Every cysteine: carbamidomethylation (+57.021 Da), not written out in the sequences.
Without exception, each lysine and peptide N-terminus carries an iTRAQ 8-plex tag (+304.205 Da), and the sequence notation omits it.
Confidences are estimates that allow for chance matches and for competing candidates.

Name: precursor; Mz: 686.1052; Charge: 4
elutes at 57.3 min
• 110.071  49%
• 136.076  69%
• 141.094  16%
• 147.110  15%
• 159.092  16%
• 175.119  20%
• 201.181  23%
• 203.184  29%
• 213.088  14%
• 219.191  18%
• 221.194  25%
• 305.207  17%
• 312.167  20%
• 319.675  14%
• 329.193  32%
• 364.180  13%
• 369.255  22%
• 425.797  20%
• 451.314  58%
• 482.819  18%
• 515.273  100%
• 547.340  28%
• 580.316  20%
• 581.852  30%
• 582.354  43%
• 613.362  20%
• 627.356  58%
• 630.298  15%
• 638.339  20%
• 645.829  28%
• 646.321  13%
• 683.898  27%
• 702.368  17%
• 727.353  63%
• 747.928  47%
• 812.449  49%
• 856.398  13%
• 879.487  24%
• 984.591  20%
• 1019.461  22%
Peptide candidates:
#1 KLNECLQEVYEPDWPGR (prob. 0.99)
Theoretical neutral mass: 2740.4104 Da
Assigned peaks:
• 110.071  49% (unknown)
• 136.076  69% (immonium Y)
• 141.094  16% (unknown)
• 147.110  15% (unknown)
• 159.092  16% (immonium W)
• 175.119  20% (y1)
• 201.181  23% (unknown)
• 203.184  29% (unknown)
• 213.088  14% (int PD)
• 219.191  18% (unknown)
• 221.194  25% (unknown)
• 305.207  17% (unknown)
• 312.167  20% (y3-NH3)
• 319.675  14% (unknown)
• 329.193  32% (y3)
• 364.180  13% (y6 2+)
• 369.255  22% (b1 2+)
• 425.797  20% (b2 2+)
• 451.314  58% (unknown)
• 482.819  18% (b3 2+)
• 515.273  100% (y4)
• 547.340  28% (b4 2+)
• 580.316  20% (unknown)
• 581.852  30% (unknown)
• 582.354  43% (unknown)
• 613.362  20% (unknown)
• 627.356  58% (b5 2+)
• 630.298  15% (y5)
• 638.339  20% (unknown)
• 645.829  28% (unknown)
• 646.321  13% (unknown)
• 683.898  27% (b6 2+)
• 702.368  17% (unknown)
• 727.353  63% (y6)
• 747.928  47% (b7 2+)
• 812.449  49% (b8 2+)
• 856.398  13% (y7)
• 879.487  24% (unknown)
• 984.591  20% (unknown)
• 1019.461  22% (y8)

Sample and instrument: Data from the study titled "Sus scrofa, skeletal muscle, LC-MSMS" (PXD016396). The analysed material came from Sus scrofa domesticus. The sample: run type: fraction series; strain: Duroc x Landrace x Large White crossbred; material: longissimus dorsi skeletal muscle; multiplexed diets: control (1.31% lysine), lysine deficiency (0.83% lysine), lysine rescue, pooled reference; fraction: 14. Protease used: trypsin. For these measurements the instrument was Orbitrap Fusion and fragmentation was done by HCD.